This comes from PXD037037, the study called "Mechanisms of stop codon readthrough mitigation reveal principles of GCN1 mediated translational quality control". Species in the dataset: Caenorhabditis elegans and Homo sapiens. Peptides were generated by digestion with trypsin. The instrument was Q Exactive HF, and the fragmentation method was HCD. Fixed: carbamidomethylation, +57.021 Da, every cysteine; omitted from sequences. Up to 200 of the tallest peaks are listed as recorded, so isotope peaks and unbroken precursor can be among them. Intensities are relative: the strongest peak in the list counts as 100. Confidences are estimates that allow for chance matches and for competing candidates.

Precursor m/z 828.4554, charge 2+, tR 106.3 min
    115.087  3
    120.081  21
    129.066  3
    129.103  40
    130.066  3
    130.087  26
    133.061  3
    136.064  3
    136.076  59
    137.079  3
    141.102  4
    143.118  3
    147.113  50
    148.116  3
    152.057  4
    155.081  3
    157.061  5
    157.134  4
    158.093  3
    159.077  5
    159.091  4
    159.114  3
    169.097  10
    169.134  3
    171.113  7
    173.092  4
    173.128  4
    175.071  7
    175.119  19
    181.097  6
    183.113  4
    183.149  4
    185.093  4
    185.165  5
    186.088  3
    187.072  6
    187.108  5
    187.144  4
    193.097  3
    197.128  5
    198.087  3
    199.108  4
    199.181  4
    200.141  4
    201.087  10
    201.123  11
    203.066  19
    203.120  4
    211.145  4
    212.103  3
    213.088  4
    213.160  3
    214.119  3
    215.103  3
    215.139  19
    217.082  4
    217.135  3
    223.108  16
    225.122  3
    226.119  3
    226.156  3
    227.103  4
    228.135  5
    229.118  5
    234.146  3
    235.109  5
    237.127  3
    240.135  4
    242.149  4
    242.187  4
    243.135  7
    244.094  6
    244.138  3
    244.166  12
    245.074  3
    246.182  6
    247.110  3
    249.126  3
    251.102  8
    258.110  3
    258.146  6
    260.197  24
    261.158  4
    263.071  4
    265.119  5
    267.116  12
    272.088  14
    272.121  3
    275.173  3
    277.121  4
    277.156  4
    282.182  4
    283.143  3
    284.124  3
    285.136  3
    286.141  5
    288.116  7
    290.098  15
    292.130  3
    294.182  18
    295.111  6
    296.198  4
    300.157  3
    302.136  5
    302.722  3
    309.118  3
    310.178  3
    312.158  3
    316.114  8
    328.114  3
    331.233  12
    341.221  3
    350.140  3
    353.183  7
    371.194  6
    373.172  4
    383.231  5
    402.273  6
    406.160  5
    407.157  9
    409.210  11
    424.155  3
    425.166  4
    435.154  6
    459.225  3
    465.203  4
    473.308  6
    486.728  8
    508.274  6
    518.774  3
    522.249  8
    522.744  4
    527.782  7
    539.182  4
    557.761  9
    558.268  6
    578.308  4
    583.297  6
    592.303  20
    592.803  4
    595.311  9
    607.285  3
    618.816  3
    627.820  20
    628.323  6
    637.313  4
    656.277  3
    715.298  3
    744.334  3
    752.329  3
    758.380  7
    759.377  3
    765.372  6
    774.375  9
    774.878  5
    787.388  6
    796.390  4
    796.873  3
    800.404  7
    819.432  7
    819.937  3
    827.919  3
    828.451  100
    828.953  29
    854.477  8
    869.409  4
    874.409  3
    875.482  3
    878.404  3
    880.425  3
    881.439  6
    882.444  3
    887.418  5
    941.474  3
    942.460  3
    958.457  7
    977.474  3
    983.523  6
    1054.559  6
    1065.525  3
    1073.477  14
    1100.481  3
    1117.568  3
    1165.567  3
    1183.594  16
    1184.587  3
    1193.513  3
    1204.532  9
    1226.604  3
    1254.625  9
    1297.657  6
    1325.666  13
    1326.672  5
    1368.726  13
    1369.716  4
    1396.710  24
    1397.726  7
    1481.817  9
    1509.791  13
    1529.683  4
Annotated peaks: 147.11 y1 +K, 260.20 y2 +L, 331.23 y3 +A, 402.27 y4 +A, 473.31 y5 +A, 243.14 b2 +EI, 371.19 b3 +Q, 854.48 b7, 983.52 b8 +E, 1054.56 b9 +A, 527.78 b9^2+, 1183.59 b10 +E, 592.30 b10^2+, 1254.63 b11 +A, 627.82 b11^2+, 1325.67 b12 +A, 1396.71 b13 +A, 1509.79 b14 +L, 129.10 y1-18, 130.09 y1-17, 242.19 y2-18, 225.12 b2-18, 353.18 b3-18, 518.77 b9-18^2+, 1165.57 b10-18, 583.30 b10-18^2+, 618.82 b11-18^2+, 215.14 a2, 828.45 p^2+, 214.12 int AAA, 316.11 int DEA, 341.22 int IQV, 148.12 y1 isotope, 244.14 b2 isotope, 592.80 b10^2+ isotope, 628.32 b11^2+ isotope, 828.95 p^2+ isotope, 1326.67 b12 isotope, 1397.73 b13 isotope
Candidates, best first:
1) EIQVRLDEAEAAALK | 99%
Mods: none; Formula: C71H122N20O25; Monoisotopic mass: 1654.8890 Da; Share of listed intensity explained: 38%; Backbone bonds with an ion: 10 of 14; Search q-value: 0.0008; Organism: Caenorhabditis elegans; Residues the ladder does not order: E1-I2, V4-D7
Probably mixed in: SDSYMDAEYSVDFK, charge 2, m/z 828.84; its peaks: 203.07 b2, 290.10 b3, 294.18 y2, 409.21 y3, 508.27 y4, 595.31 y5, 887.42 y7, 958.46 y8, 1073.48 y9